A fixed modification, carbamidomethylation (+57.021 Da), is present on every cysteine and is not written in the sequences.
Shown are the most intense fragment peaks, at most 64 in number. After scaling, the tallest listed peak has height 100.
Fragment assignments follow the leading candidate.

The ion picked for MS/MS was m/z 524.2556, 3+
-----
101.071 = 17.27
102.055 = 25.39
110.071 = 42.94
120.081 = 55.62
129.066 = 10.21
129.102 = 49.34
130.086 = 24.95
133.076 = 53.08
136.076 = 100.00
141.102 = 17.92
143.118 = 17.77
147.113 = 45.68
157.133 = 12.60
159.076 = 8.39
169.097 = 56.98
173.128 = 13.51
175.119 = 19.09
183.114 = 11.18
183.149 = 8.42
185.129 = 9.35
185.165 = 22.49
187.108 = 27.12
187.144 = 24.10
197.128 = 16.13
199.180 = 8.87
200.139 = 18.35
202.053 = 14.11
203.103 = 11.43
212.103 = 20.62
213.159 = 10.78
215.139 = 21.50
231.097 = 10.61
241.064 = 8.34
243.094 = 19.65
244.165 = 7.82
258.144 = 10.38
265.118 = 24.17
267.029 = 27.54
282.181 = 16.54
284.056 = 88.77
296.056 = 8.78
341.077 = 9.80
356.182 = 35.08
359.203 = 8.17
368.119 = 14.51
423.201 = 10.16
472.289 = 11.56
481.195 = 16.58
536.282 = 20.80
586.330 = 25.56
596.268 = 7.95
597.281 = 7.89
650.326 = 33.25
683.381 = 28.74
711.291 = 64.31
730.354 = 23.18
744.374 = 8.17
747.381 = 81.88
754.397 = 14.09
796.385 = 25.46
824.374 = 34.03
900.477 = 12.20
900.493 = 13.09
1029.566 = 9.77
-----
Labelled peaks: 175.119 -> y1 | 423.201 -> y3 | 212.103 -> y3++ | 536.282 -> y4 | 650.326 -> y5 | 747.381 -> y6 | 231.097 -> b2 | 596.268 -> b5 | 711.291 -> b6 | 824.374 -> b7 | 359.203 -> y3-CH4SO | 472.289 -> y4-CH4SO | 586.330 -> y5-CH4SO | 683.381 -> y6-CH4SO | 730.354 -> y6-NH3 | 203.103 -> a2 | 796.385 -> a7 | 368.119 -> internal HDD | 102.055 -> Imm-E | 110.071 -> Imm-H
Best hit: TELHDDIPNLM(ox)TR (0.99)
Modified residues: oxidation on M11
Formula: C65H107N19O24S
Matched intensity: 34%
Bonds covered: 8 of 12
Source protein: BetagammaX-crystallin (crybgx, Q45FX8)
Position in protein: 137-149
Organism: Danio rerio
Residues whose order the peaks leave open: T1-E2, L3-D5, M11-T12

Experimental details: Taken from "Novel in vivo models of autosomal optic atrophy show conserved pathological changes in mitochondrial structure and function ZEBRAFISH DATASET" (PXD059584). The sample was taken from Danio rerio. Experimental condition: material: larval heads. The protein sample was treated with trypsin for digestion. The experiment used Q Exactive as its mass spectrometer. Charge deconvolution was applied to those fragments whose charge was readable.